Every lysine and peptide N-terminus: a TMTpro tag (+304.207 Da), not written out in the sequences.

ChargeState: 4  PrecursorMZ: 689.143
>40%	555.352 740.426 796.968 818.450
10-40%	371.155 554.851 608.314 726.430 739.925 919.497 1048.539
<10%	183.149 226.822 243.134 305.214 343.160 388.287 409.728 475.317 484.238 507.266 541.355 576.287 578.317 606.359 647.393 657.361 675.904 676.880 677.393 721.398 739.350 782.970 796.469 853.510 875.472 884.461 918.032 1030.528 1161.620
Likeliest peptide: GLMAKPSGEIIETPITANFR - 99%
Modified residues: only the fixed ones
Theoretical neutral mass: 2752.5443 Da
Bonds covered: 14 of 19
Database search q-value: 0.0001
Protein match: DNA-directed RNA polymerase subunit beta' (rpoC, Q6MJ10)
Species: Bdellovibrio bacteriovorus
Observed mass: 2752.543 Da
Peak assignments: b5(2+) = 555.352 | b9(2+) = 740.426 | y7 = 818.450 | b10(2+) = 796.968 | y5 = 608.314 | y8 = 919.497 | y9 = 1048.539 | internal PSGE = 371.155 | y6 = 721.398 | y7(2+) = 409.728 | b11(2+) = 853.510 | b12(2+) = 918.032 | b3 = 606.359 | y9-H2O = 1030.528 | y4 = 507.266 | b8(2+) = 675.904 | b4 = 677.393 | y10 = 1161.620 | b2 = 475.317 | b7(2+) = 647.393 | internal PSGEI = 484.238 | whole tag = 305.214 | internal EI = 243.134

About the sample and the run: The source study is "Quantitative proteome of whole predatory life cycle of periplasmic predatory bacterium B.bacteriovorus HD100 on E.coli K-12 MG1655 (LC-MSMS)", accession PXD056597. The sample was sourced from Bdellovibrio bacteriovorus HD100. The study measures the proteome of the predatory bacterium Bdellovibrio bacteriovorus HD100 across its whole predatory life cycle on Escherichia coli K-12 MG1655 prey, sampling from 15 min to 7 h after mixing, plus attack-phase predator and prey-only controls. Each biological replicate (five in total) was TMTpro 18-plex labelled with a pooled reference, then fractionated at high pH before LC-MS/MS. Sample details: strain: HD100 and K-12 MG1655; material: cell pellet; genotype: wild type; medium: Ca/HEPES buffer. The protease used was trypsin. MS/MS acquired on Orbitrap Fusion Lumos.